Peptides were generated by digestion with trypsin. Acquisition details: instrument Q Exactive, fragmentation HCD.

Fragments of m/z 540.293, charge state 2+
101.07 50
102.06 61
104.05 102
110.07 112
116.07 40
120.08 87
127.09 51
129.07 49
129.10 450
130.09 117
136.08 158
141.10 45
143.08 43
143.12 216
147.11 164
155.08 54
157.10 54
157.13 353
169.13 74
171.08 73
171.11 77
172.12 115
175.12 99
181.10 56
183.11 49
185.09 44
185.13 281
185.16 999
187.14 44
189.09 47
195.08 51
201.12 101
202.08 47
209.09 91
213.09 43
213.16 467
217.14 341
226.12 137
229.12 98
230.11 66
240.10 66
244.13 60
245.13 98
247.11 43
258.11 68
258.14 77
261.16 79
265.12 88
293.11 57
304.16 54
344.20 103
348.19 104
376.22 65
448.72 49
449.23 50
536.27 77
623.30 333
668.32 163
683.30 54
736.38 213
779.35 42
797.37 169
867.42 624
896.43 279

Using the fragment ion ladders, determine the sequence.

The 2+ precursor at m/z 540.293 corresponds to a neutral mass of 1078.571 Da.

y-ion series, C-terminus onward, starting at 19.018 (water plus a proton):
y1 147.11: +128.09 = K
y2 261.16: +114.05 = N
y3 348.19: +87.03 = S
y4 449.23: +101.04 = T
y5 536.27: +87.04 = S
y6 623.30: +87.03 = S
y7 736.38: +113.08 = L/I
y8 867.42: +131.04 = M
Spacing between the final y ion and MH+: 212.16 = a gap that fits L/I + V (order open)

Take a proton (1.007) as the start and read the b series from the N-terminus:
b2 213.16: +212.15 = a gap that fits L/I + V (order open)
b3 344.20: +131.04 = M

What the steps support is <212.15>MLSSTSNK; they leave the rest open. Mass does not tell L from I, so L stands for either.

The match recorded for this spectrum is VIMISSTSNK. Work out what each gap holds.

212.15 = VI (calculated 212.152)
Whole peptide: calculated 1078.569 Da, measured 1078.571.

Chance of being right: 99%
Peak assignments: imm M = 104.05; y1-H2O = 129.10; y1-NH3 = 130.09; y1 = 147.11; internal ST-H2O = 171.08; internal IS-H2O = 183.11; a2 = 185.16; internal ST = 189.09; internal IS = 201.12; internal SN = 202.08; b2 = 213.16; internal IM-CO = 217.14; y2-NH3 = 244.13; internal IM = 245.13; y2 = 261.16; b3 = 344.20; y3 = 348.19; y4 = 449.23; y5 = 536.27; y6 = 623.30; y7 = 736.38; y8 = 867.42